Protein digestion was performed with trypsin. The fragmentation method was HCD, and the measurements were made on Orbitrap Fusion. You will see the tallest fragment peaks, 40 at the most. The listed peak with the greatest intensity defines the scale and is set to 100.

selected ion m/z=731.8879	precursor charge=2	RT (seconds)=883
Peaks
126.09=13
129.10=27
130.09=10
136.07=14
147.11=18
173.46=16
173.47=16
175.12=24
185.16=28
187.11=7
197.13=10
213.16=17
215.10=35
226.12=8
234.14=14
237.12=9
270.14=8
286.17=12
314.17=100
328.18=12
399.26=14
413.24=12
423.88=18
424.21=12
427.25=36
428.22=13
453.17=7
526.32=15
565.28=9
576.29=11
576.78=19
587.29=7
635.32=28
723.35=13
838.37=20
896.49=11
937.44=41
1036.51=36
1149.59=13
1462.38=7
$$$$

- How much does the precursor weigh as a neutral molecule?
  Result 1461.761 Da; calc: (m/z − 1.00728) × 2.

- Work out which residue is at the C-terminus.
  Lysine, i.e. K.

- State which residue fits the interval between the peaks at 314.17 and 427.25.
  The peaks are 113.08 apart, matching leucine or isoleucine (L/I) with residue mass 113.08.

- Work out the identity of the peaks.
  y1 +K 147.11
y2 +S 234.14
y4 +GH 428.22
y5 +H 565.28
y7 +SA 723.35
y8 +D 838.37
y9 +V 937.44
y10 +V 1036.51
y11 +I 1149.59
b2 +VD 215.10
b3 +V 314.17
b4 +I 427.25
b5 +V 526.32
y1-H2O 129.10
y1-NH3 130.09
a2 187.11
a3 286.17
a4 399.26
internal-VI-CO 185.16
internal-VI 213.16
internal-DVI 328.18

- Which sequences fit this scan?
  VDVIVVDSAHGHSK (near certain)

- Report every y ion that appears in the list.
  y1, y2, y4, y5, y7, y8, y9, y10 and y11.